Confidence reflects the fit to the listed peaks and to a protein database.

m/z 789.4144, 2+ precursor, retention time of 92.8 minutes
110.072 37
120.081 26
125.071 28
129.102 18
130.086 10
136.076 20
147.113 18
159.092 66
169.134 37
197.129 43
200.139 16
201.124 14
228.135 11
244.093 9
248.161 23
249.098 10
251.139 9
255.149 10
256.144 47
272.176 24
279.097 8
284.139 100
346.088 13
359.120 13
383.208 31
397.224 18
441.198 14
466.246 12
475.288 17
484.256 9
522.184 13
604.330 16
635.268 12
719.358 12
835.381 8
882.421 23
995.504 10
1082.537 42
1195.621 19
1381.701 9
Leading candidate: VPWISIYDENITK
Chance of being right: 99%
Mods: none
Chemical formula: C74H112N16O22
Matched intensity: 77%
Bonds covered: 10 of 12
Peak labels:
284.139	int(PW)
159.092	W immonium
256.144	int(PW-28)
197.129	b2
1082.537	y9
169.134	a2
383.208	b3
882.421	y7
248.161	y2
136.076	Y immonium
1195.621	y10
129.102	y1-18
397.224	int(PWI)
147.113	y1
475.288	y4
200.139	int(NI-28)
604.330	y5
201.124	int(IS)
359.120	int(DEN)
522.184	int(YDEN)
719.358	y6
228.135	int(NI)
995.504	y8
130.086	y1-17
484.256	int(PWIS)
1381.701	y11
244.093	int(EN)
279.097	int(YD)

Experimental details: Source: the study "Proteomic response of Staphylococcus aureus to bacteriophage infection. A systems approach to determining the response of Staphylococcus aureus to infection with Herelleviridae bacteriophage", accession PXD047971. Sample origin: Staphylococcus aureus. Experimental condition: strain: SA191REV (sequence type 239); material: cells; medium: LB. Enzyme used for proteolysis: trypsin. MS instrument: Q Exactive HF.